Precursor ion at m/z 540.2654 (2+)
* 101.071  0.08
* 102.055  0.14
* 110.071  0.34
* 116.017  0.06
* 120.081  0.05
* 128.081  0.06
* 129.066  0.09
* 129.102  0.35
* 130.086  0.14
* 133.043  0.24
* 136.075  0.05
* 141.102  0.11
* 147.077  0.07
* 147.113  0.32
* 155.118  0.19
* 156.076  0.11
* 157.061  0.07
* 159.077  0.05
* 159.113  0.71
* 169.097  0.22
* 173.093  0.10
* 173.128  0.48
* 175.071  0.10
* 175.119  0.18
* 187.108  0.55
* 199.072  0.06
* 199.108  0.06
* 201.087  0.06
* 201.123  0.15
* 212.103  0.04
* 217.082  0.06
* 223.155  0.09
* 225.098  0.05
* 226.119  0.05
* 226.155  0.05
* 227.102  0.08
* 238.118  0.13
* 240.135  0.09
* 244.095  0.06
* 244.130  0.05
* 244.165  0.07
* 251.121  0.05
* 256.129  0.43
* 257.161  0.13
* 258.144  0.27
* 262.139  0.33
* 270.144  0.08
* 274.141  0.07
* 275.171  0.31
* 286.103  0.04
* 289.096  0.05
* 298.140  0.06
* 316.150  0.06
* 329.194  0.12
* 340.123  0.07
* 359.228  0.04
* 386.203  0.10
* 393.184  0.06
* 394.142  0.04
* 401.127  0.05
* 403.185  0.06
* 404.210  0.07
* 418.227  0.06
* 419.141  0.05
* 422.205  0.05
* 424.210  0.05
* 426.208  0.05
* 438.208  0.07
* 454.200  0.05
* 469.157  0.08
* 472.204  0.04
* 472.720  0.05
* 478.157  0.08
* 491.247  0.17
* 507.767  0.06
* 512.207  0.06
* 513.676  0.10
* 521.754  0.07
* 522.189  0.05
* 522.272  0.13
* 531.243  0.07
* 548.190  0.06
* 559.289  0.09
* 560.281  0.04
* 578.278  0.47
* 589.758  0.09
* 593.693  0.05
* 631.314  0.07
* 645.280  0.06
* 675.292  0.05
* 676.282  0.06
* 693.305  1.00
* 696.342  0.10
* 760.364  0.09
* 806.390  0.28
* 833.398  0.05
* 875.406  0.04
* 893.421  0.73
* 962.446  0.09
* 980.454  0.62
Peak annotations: y1 +K at 147.11, y2 +Q at 275.17, y3 +E at 404.21, y4 +S at 491.25, y5 +S at 578.28, y6 +D at 693.31, y7 +I at 806.39, y8 +S at 893.42, y9 +S at 980.45, b2 +VS at 187.11, b3 +S at 274.14, y1-H2O at 129.10, y1-NH3 at 130.09, y2-H2O at 257.16, y2-NH3 at 258.14, y3-H2O at 386.20, y6-H2O at 675.29, y6-NH3 at 676.28, y8-H2O at 875.41, y8-H2O^2+ at 438.21, y9-H2O at 962.45, b2-H2O at 169.10, b3-H2O at 256.13, a2 at 159.11, int SS-CO at 147.08, int SS-H2O at 157.06, int SI-CO at 173.13, int SS at 175.07, int SE-H2O at 199.07, int SI at 201.12, int SE at 217.08, int SID-H2O at 298.14, int SID at 316.15, int SSID at 403.19, int DSSE at 419.14, imm Q at 101.07, imm E at 102.06
Peptide call: VSSIDSSEQK
Reliability: 99%
Modifications: none
Chemical formula: C43H74N12O20
Theoretical neutral mass: 1078.5142 Da
Error: +1.9 ppm
Matched intensity: 63%
Backbone bonds with an ion: 9 of 9
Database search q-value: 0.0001

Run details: The study covers Homo sapiens and Mus musculus. Conditions of this sample: material: pancreatic islets. Cleavage enzyme: trypsin. MS2 spectra: HCD, acquired on Q Exactive.